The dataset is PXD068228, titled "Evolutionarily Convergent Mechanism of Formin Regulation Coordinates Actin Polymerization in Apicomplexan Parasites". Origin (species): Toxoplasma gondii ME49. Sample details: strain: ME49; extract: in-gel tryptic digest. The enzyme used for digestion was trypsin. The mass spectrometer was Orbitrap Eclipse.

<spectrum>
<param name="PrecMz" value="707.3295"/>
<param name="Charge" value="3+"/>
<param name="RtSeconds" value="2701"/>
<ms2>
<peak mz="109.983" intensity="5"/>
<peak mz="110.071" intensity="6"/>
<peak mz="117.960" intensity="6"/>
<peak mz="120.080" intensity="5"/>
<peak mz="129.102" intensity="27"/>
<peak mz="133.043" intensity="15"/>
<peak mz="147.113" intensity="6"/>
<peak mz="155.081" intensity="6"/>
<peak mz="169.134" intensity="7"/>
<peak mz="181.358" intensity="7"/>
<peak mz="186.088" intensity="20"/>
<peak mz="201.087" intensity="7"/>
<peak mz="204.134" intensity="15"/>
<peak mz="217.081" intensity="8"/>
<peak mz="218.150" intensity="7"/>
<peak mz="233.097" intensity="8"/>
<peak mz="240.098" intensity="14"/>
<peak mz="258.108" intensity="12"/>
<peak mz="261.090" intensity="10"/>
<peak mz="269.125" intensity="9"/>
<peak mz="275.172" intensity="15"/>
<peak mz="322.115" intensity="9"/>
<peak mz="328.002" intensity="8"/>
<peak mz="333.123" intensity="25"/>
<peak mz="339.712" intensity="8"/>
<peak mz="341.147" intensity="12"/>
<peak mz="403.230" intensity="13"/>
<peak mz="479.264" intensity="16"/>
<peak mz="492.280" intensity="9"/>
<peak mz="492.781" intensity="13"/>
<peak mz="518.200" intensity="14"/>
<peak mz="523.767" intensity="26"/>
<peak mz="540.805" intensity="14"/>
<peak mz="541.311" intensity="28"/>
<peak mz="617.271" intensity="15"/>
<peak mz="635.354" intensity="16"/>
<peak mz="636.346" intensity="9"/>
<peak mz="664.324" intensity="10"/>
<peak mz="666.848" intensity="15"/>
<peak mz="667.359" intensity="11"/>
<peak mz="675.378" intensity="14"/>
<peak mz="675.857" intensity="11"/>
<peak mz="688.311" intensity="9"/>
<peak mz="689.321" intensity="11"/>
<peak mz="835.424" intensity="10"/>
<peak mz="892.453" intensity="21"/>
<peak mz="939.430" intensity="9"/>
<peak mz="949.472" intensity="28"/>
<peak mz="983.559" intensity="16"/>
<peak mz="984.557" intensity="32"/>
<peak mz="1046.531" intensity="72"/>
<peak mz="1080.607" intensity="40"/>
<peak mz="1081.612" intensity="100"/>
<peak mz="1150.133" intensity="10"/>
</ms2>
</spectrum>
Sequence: VAC(+57.02)SGAAAEEQPGGEAGVGFAGK (confidence 99%)
Elemental formula: C88H138N26O33S; Calculated mass: 2118.9640 Da; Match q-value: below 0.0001; From protein: Transmembrane protein (TGME49_239610, A0A125YFL5); Taxon: Toxoplasma gondii; Neutral mass: 2118.967 Da
Labelled peaks: y1 (147.113) | y2 (204.134) | y3 (275.172) | y5 (479.264) | y7 (635.354) | y9 (835.424) | y10 (892.453) | y11 (949.472) | y12 (1046.531) | y12(2+) (523.767) | b7 (617.271) | b8 (688.311) | y1-H2O (129.102) | internal GEA-H2O (240.098) | internal GEA (258.108) | internal PGGE (341.147) | F immonium (120.080) | C(cam) immonium (133.043)
Probable co-eluting peptide: ANM(+15.99)PPEQLLANAK (2+), giving b2 (186.088) | y2 (218.150) | b3 (333.123) | y4 (403.230) | y9 (983.559) | y10 (1080.607)